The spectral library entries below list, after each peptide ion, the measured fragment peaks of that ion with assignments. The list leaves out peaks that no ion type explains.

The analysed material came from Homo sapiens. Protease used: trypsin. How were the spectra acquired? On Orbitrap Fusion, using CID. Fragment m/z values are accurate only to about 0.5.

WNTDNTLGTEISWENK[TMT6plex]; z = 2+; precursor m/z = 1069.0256
1620.7[13] "y12"
1518.7[8] "b13"
1506.6[10] "y11"
1405.7[26] "y10"
1293.6[13] "y9 13C"
1292.6[100] "y9"
1274.6[28] "y9-H2O"
1235.6[16] "y8"
1228.5[15] "b11-NH3"
1227.6[12] "b11-H2O"
1134.6[21] "y7"
1060.1[23] "precursor-H2O^2"
1005.5[31] "y6"
892.5[74] "y5"
845.4[7] "b7"
827.3[8] "b7-H2O"
805.3[20] "y4"
619.3[16] "y3"
490.3[16] "y2"
Probability correct: 0.99

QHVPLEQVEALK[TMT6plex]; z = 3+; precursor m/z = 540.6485
689.4[17] "y4"
623.3[91] "b11^2"
566.6[100] "b10^2"
561.4[9] "y3 13C"
560.4[19] "y3"
558.3[9] "b5-NH3"
535.0[49] "precursor-H2O^3"
523.2[53] "y7^2"
489.3[32] "y2"
466.5[28] "b8^2"
416.7[6] "b7^2"
377.2[16] "y1 13C"
376.2[89] "y1"
Probability correct: 0.90

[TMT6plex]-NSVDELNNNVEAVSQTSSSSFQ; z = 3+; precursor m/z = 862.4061
1628.8[13] "b13 13C"
1627.7[37] "b13"
1328.6[19] "b10"
1257.4[16] "y12"
1220.1[17] "b21^2"
1211.1[71] "b21-H2O^2"
1137.5[23] "b20-H2O^2"
1128.5[34] "y11"
1103.5[13] "b19^2"
1094.1[42] "b19-H2O^2"
1059.5[12] "b18^2"
1057.4[12] "y10"
1050.6[23] "b18-H2O^2"
1015.9[15] "b17^2"
1007.2[54] "b17-H2O^2"
1001.4[13] "b7"
984.4[45] "b7-NH3"
972.5[71] "b16^2"
959.2[19] "y9 13C"
958.3[79] "y9"
940.4[13] "y9-H2O"
922.2[15] "b15^2"
887.4[18] "b6"
814.5[100] "b13^2"
805.4[12] "b13-H2O^2"
774.5[12] "b5"
764.9[86] "b12^2"
743.3[18] "y7"
729.3[30] "b11^2"
642.2[26] "y6"
555.2[11] "y5"
530.3[12] "b3"
Probability correct: 0.99